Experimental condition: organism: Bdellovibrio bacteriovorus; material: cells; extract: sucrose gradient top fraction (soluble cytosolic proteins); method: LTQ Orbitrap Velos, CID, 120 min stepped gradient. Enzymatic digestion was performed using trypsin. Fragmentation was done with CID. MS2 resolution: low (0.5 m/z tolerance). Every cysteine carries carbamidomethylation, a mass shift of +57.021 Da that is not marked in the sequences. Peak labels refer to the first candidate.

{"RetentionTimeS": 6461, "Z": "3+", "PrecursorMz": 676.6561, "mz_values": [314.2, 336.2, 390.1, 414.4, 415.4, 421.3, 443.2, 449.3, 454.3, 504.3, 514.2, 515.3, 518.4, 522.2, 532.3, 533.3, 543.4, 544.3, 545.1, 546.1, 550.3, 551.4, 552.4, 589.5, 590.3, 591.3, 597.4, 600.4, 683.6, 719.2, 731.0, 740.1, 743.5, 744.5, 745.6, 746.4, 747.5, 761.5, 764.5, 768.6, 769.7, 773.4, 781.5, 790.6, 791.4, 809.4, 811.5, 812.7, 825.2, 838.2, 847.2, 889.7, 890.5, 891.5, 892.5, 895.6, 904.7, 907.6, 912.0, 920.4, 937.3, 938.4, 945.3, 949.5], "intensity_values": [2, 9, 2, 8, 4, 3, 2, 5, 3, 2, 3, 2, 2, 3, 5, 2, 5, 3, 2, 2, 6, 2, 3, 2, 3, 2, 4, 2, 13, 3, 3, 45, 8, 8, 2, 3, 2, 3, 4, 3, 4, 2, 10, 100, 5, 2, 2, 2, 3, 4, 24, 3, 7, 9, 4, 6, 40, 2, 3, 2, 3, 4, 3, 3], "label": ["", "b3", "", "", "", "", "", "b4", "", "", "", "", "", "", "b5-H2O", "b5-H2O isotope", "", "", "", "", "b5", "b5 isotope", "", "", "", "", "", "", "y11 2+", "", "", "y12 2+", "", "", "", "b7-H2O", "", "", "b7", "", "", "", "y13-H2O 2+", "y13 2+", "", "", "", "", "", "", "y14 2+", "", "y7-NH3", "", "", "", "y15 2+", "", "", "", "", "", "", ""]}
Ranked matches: {"GYDITLTMPETMSQERR": 0.99}
PTMs: none
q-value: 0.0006
Protein match: cysteine synthase (B9G79_10430, A0A1Z3N940)
Residues: 87-103
Species: Bdellovibrio bacteriovorus